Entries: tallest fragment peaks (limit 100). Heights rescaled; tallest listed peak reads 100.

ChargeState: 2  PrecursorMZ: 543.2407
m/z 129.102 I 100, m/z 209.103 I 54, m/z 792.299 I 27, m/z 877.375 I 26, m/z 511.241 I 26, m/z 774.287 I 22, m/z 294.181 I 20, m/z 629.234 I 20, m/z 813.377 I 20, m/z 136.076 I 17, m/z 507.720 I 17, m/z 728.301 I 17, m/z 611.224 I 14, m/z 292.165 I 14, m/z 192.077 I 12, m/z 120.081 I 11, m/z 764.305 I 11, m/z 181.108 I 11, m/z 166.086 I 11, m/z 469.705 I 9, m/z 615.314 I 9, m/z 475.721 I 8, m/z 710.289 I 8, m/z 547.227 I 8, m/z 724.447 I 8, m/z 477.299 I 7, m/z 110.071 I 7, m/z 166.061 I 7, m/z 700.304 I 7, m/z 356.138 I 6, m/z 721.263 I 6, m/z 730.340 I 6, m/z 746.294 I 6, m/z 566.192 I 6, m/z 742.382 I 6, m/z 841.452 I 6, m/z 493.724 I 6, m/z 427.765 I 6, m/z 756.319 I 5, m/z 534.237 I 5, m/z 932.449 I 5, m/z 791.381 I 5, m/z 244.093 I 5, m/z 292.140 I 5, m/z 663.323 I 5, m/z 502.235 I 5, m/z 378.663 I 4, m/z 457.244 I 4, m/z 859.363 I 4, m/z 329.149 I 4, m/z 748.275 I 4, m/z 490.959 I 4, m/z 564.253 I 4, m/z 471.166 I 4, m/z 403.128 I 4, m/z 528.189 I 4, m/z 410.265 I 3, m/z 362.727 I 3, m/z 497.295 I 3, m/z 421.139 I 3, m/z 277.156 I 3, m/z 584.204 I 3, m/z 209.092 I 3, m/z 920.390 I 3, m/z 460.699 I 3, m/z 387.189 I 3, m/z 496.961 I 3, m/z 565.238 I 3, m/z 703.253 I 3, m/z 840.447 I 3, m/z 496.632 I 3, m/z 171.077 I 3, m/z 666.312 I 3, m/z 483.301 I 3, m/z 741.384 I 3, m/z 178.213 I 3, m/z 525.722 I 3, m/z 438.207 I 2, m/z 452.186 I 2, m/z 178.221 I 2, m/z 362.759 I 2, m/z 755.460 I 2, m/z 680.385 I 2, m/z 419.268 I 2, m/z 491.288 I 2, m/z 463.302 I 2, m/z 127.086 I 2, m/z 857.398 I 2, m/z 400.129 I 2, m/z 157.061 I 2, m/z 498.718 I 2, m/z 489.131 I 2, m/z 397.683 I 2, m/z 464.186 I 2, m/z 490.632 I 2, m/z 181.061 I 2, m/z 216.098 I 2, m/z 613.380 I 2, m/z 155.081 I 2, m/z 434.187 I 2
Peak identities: 166.086 (y1 +F), 294.181 (y2 +K), 457.244 (y3 +Y), 615.314 (y5 +GT), 730.340 (y6 +D), 877.375 (y7 +M(+15.99)), 507.720 (y8²⁺ +H), 209.103 (b2 +AH), 356.138 (b3 +M(+15.99)), 471.166 (b4 +D), 528.189 (b5 +G), 629.234 (b6 +T), 792.299 (b7 +Y), 920.390 (b8 +K), 460.699 (b8²⁺), 277.156 (y2-NH3), 813.377 (y7-CH4SO), 859.363 (y7-H2O), 475.721 (y8-CH4SO²⁺), 498.718 (y8-H2O²⁺), 292.140 (b3-CH4SO), 464.186 (b5-CH4SO), 565.238 (b6-CH4SO), 611.224 (b6-H2O), 728.301 (b7-CH4SO), 774.287 (b7-H2O), 452.186 (b8-NH3²⁺), 181.108 (a2), 764.305 (a7), 511.241 (precursor-CH4SO²⁺), 534.237 (precursor-H2O²⁺), 292.165 (internal-YK), 400.129 (internal-HM(+15.99)D), 421.139 (internal-M(+15.99)DGT), 110.071 (Imm-H), 120.081 (Imm-F), 136.076 (Imm-Y)
Sequences that fit:
* AHM(+15.99)DGTYKF, probability 0.99
Modified residues: oxidation on M3
Molecular formula: C48H68N12O15S
Precursor error: +1.9 ppm
Matched intensity: 55%
Bonds covered: 8 of 8
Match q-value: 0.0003
From protein: Transmembrane emp24 domain-containing protein 2 (TMED2, Q15363)
Residues: 84-92
Observed mass: 1084.467 Da
Order not shown by the fragments: none

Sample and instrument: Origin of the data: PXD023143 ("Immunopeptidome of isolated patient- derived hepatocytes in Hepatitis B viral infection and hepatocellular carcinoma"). The sample comes from Homo sapiens. Sample details: extract: HLA-I bound peptides (immunoprecipitation). Proteolytic digestion was not part of the sample preparation. Spectra were recorded on Orbitrap Fusion Lumos using HCD fragmentation.